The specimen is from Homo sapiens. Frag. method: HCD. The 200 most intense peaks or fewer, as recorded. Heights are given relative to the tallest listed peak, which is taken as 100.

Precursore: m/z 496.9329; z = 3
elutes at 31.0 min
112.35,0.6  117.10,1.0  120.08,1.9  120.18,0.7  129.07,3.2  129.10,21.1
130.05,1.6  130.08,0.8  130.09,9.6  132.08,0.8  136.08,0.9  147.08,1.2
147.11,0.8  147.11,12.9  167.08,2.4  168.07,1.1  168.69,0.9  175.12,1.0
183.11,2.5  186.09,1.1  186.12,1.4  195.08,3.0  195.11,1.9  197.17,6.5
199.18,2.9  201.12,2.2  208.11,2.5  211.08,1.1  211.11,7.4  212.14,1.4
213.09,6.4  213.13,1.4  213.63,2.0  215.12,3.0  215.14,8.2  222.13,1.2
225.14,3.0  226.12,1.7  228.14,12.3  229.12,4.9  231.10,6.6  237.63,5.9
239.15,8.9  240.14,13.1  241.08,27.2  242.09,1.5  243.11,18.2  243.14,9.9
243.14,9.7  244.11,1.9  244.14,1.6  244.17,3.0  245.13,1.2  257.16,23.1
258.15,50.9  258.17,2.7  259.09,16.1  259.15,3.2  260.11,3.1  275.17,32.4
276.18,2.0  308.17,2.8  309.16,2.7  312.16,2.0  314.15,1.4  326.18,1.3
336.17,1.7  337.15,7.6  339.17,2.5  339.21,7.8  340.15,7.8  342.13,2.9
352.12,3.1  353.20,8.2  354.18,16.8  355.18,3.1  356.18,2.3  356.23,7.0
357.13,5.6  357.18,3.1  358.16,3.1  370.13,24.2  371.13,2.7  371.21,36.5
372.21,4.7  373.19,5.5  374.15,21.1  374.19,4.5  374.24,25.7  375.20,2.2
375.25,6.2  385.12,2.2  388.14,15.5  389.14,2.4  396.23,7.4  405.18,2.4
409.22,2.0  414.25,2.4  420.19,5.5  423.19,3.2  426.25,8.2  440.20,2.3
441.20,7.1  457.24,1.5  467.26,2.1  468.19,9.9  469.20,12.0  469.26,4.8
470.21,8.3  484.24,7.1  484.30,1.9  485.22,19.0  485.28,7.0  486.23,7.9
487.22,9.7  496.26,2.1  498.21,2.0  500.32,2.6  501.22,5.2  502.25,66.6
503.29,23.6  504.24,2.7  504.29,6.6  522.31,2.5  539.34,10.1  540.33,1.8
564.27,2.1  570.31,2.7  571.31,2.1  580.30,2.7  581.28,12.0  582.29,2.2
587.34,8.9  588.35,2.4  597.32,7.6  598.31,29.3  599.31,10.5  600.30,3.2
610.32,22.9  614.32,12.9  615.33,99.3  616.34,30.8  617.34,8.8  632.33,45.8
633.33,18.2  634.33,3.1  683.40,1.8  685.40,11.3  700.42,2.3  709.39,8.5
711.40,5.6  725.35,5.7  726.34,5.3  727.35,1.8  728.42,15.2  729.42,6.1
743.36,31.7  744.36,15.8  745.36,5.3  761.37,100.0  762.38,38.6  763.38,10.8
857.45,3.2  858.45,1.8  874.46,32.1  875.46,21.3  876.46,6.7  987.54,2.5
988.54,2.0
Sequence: KNQMLIEEEVQK [very strong]
PTMs: none
Precursor mass error: +7.7 ppm
Intensity explained: 77%
Source protein: Ubiquitin carboxyl-terminal hydrolase isozyme L5 (UCHL5, Q9Y5K5)
Stretches of unproven order: K1-N2
Fragment annotation: 761.37 = y(6); 615.33 = b(5); 502.25 = b(4); 258.15 = y(2)-17; 632.33 = y(5); 762.38 = y(6) 13C; 371.21 = b(3); 275.17 = y(2); 874.46 = y(7); 743.36 = y(6)-18; 616.34 = b(5) 13C; 598.31 = b(5)-17; 241.08 = int(EE-18); 374.24 = y(3); 370.13 = int(EEE-18); 503.29 = y(4); 257.16 = y(2)-18; 875.46 = y(7) 13C; 129.10 = y(1)-18; 374.15 = int(NQM); 485.22 = b(4)-17; 243.11 = b(4)-17^2+; 633.33 = y(5) 13C; 354.18 = b(3)-17; 259.09 = int(EE); 744.36 = y(6)-18 13C; 388.14 = int(EEE); 728.42 = b(6); 147.11 = y(1); 614.32 = y(5)-18; 228.14 = int(VQ); 763.38 = y(6) 13C2; 599.31 = b(5)-17 13C; 243.14 = y(4)-18^2+; 243.14 = b(2); 130.09 = y(1)-17; 587.34 = a(5); 617.34 = b(5) 13C2; 353.20 = b(3)-18; 486.23 = int(EEVQ); 340.15 = int(EEV-18); 597.32 = b(5)-18; 211.11 = int(EV-18); 484.24 = b(4)-18; 356.23 = y(3)-18; 485.28 = y(4)-18; 876.46 = y(7) 13C2; 231.10 = int(EE-28); 504.29 = y(4) 13C; 375.25 = y(3) 13C; 729.42 = b(6) 13C; 711.40 = b(6)-17; 373.19 = int(QML); 745.36 = y(6)-18 13C2; 501.22 = int(IEEE); 229.12 = int(EV); 372.21 = b(3) 13C; 259.15 = y(2)-17 13C; 857.45 = b(7); 260.11 = int(QM); 358.16 = int(EEV); 634.33 = y(5) 13C2; 357.18 = int(EVQ); 355.18 = b(3)-17 13C; 225.14 = b(2)-18; 308.17 = b(5)^2+; 371.13 = int(EEE-18) 13C; 339.17 = int(EVQ-18); 987.54 = y(8); 389.14 = int(EEE) 13C; 700.42 = a(6); 201.12 = int(EV-28); 276.18 = y(2) 13C; 988.54 = y(8) 13C; 858.45 = b(7) 13C; 226.12 = b(2)-17; 242.09 = int(EE-18) 13C; 245.13 = int(ML)